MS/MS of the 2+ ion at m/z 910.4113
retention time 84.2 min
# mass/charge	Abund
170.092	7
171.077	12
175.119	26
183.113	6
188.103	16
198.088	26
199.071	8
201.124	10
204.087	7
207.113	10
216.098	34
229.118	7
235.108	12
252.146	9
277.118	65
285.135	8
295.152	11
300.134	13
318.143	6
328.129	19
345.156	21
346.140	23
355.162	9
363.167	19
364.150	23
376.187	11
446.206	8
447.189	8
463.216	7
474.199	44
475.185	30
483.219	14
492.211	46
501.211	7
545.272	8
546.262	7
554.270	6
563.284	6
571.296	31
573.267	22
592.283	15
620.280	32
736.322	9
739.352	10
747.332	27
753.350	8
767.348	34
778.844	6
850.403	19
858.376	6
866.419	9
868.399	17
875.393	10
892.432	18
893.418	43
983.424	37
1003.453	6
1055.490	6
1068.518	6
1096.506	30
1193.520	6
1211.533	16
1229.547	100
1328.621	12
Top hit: QSFEVPEQQHFTDLD
Confidence: near certain, 99%
PTMs: none; Calculated monoisotopic mass: 1818.8061 Da; Mass error: +1.1 ppm; Explained intensity: 62%; Bond coverage: 7 of 14; From protein: Egg-specific protein (693022, Q17219); Protein's organism: Bombyx mori; Stretches of unproven order: Q1-S2, P6-E7, H10-D15
Peaks accounted for:
| m/z | ion |
|---|---|
| 1229.547 | y10 |
| 277.118 | int. FE |
| 492.211 | b4 |
| 474.199 | b4-H2O |
| 767.348 | int. PEQQHF |
| 216.098 | b2 |
| 620.280 | int. PEQQH |
| 475.185 | b4-NH3 |
| 747.332 | y6 |
| 198.088 | b2-H2O |
| 364.150 | int. SFE |
| 346.140 | b3-NH3 |
| 573.267 | b5-H2O |
| 345.156 | b3-H2O |
| 363.167 | b3 |
| 1211.533 | y10-H2O |
| 188.103 | a2 |
| 483.219 | int. PEQQ |
| 235.108 | int. SF |
| 1328.621 | y11 |
| 376.187 | int. FEV |
| 875.393 | y7 |
| 207.113 | int. SF-CO |
| 355.162 | int. PEQ |
| 285.135 | int. HF |
| 199.071 | b2-NH3 |
| 501.211 | int. HFTD |
| 229.118 | y2-H2O |
| 1003.453 | y8 |
| 1055.490 | b9-H2O |
| 778.844 | b13-NH3²⁺ |
| 1193.520 | b10-NH3 |

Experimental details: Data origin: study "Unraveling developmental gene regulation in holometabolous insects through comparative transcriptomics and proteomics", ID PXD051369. Sampled organism(s): Bombyx mori. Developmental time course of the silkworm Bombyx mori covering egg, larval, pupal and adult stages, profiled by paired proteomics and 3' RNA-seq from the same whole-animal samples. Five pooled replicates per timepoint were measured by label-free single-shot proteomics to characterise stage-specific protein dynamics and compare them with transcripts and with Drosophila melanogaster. Recorded for this sample: material: whole animal; time: egg, freshly laid (white); stage: egg. Protein digestion was performed with trypsin. Precursors were fragmented using HCD; instrument: Orbitrap Exploris 480.